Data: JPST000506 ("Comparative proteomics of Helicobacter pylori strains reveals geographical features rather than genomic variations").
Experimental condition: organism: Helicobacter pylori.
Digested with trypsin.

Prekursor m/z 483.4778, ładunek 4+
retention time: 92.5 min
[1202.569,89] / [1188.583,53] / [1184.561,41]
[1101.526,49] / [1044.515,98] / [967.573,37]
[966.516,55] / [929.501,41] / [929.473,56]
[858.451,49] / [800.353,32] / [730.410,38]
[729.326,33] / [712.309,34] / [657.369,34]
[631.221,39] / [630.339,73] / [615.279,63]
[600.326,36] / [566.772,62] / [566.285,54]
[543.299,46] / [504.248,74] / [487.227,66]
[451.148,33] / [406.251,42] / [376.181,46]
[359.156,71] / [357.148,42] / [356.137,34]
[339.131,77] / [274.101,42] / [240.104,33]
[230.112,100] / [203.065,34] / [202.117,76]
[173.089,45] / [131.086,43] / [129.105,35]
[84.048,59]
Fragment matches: 202.12 is a2; 203.07 is internal SD; 230.11 is b2; 274.10 is internal ASD; 356.14 is internal SHM; 359.16 is b3; 406.25 is y3; 543.30 is y4; 566.29 is y10^2+; 615.28 is b5; 630.34 is y5; 729.33 is b6; 800.35 is b7; 858.45 is y7; 929.50 is y8; 1044.52 is y9; 1184.56 is y11-H2O; 1202.57 is y11
Putative IDs:
1. (+57.02)-TAEQQNASDAEVSHMKK (0.65)
2. TAE(+57.02)QQNASDAEVSHMKK (0.10)
Too few site-determining ions to place the modification firmly.
Neutral mass: 1929.882 Da